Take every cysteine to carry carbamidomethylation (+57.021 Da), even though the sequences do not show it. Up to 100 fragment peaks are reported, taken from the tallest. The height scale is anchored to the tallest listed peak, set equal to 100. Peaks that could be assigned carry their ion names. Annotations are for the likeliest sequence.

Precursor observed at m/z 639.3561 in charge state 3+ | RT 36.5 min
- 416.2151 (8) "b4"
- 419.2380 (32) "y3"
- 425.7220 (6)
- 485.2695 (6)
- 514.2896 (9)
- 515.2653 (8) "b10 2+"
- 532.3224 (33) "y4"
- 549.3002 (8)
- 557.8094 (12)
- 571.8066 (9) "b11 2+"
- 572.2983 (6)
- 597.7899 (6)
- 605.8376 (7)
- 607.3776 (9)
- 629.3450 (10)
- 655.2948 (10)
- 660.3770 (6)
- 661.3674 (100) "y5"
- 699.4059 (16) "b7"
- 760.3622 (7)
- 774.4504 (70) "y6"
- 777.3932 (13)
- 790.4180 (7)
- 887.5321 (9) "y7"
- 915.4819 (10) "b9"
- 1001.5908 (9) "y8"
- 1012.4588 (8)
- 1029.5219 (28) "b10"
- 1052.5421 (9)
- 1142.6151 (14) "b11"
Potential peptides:
#1 TKAN(deam)GILTDNLLELPRF (prob. 0.95)
PTMs: deamidation on N4; Chemical formula: C86H142N22O27; Monoisotopic mass: 1915.0415 Da; Mass error: +2.6 ppm; Explained intensity: 72%; Bonds covered: 8 of 16; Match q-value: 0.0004; Organism: Myxococcus xanthus; Neutral mass: 1915.046 Da

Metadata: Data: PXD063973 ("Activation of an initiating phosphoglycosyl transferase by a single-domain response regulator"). Species: Myxococcus xanthus DK 1622. For digestion, trypsin was used. The instrument was Orbitrap Exploris 480, and the fragmentation method was HCD.